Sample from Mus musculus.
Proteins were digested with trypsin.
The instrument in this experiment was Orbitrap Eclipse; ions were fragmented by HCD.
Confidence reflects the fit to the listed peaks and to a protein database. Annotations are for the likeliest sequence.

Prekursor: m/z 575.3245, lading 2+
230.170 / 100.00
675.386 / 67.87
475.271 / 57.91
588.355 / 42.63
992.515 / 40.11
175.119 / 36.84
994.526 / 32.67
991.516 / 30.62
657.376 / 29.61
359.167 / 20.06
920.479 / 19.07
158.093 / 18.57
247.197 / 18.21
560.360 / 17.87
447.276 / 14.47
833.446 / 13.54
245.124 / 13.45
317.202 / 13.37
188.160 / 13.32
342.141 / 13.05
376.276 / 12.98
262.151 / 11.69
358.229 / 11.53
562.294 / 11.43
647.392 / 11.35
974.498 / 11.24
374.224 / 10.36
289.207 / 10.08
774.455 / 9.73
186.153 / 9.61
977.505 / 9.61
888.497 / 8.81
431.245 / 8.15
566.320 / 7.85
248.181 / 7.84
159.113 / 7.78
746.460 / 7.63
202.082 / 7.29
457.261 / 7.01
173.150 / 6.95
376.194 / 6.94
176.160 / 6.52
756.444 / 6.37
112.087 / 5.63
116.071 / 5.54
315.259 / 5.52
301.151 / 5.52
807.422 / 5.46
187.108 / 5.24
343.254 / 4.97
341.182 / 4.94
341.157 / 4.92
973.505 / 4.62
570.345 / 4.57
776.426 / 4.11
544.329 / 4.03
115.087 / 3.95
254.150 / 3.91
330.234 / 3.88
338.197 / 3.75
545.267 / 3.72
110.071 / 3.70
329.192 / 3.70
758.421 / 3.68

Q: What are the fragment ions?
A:
imm(R-NH3) 112.09
y1-NH3+ 158.09
int. SV-CO 159.11
y1+ 175.12
int. SV 187.11
int. NS 202.08
tag ion 230.17
y2-NH3+ 245.12
y2+ 262.15
a1+ 289.21
int. SVN 301.15
b1+ 317.20
y3-NH3+ 359.17
b2+ 374.22
y3+ 376.19
a3+ 447.28
b3-H2O+ 457.26
b3+ 475.27
y5-NH3+ 545.27
a4+ 560.36
y5+ 562.29
prec-H2O++ 566.32
b4-H2O+ 570.35
b4+ 588.36
a5+ 647.39
b5-H2O+ 657.38
b5+ 675.39
a6+ 746.46
b6-H2O+ 756.44
y7-H2O+ 758.42
b6+ 774.46
y7+ 776.43
y8+ 833.45
b7+ 888.50

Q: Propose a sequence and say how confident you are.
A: [TMT6plex]-SGTISVNSR, 99%

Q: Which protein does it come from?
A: Neurexin-3 (Nrxn3, Q6P9K9), residues 553 to 561 (shared; other genes: 1).

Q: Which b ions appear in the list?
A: b1, b2, b3, b4, b5, b6 and b7.

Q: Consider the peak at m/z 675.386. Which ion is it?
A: That peak, m/z 675.386, is b5+: the first 5 residues (SGTIS), charge 1+.